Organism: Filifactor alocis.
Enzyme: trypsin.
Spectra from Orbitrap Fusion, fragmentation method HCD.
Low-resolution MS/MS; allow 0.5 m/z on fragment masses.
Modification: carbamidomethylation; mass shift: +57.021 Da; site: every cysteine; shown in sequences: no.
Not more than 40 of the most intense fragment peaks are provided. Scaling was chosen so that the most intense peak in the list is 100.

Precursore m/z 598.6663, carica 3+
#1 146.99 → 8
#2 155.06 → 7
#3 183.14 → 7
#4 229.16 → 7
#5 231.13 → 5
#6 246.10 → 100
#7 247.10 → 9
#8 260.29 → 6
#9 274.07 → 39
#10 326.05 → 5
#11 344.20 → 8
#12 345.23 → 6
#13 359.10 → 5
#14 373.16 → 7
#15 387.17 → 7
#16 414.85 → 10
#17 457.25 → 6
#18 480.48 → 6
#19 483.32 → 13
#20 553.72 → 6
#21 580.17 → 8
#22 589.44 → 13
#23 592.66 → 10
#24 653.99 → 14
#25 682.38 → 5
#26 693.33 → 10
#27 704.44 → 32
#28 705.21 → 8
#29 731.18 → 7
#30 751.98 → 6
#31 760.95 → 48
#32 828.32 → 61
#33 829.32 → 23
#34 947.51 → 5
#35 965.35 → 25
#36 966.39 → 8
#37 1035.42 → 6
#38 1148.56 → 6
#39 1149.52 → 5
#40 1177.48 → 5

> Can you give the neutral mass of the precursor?
It comes to 1792.977 Da, via (m/z − 1.00728) × 3.

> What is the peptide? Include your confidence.
CLITELVHPSGVDILK, firm

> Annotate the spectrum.
146.99 y1; 373.16 y3; 731.18 y7; 828.32 y8; 414.85 y8++; 965.35 y9; 483.32 y9++; 1177.48 y11; 589.44 y11++; 704.44 y13++; 760.95 y14++; 274.07 b2; 387.17 b3; 947.51 y9-H2O; 751.98 y14-H2O++; 246.10 a2; 359.10 a3; 653.99 y12++ or b12++; 592.66 prec-H2O+++

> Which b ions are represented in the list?
b2 and b3.

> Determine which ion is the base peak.
m/z 246.10 is due to a2, that is, the first 2 residues (CL), charge 1+, minus CO.

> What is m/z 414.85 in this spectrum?
The ion observed at m/z 414.85 is y8++. It represents the last 8 residues (PSGVDILK), charge 2+.

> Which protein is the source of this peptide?
2-oxoglutarate reductase (pdxB, D6GSV7), residues 3 to 18.